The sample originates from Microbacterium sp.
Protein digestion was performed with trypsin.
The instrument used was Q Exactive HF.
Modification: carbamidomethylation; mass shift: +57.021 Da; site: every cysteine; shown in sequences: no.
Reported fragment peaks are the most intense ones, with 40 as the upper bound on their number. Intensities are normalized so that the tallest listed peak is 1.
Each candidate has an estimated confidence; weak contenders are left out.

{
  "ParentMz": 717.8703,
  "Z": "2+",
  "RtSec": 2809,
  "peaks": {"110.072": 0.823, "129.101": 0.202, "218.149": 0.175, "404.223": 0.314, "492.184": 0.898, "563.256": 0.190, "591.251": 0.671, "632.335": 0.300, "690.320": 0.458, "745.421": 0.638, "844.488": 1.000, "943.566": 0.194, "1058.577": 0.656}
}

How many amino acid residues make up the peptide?
13 residues in total.

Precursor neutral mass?
Take the m/z, subtract 1.00728, multiply what remains by 2, and you get 1433.726 Da.

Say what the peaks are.
H immonium = 110.072 | y4 = 404.223 | b4 = 492.184 | a5 = 563.256 | b5 = 591.251 | y6 = 632.335 | b6 = 690.320 | y7 = 745.421 | y8 = 844.488 | y9 = 943.566 | y10 = 1058.577

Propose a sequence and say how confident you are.
[Gln->pyro-Glu]-QQHDVVIIDTAGR
Probability: 0.99

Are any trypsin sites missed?
It has none.

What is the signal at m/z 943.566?
It is y9 at m/z 943.566: the last 9 residues (VVIIDTAGR), charge 1+.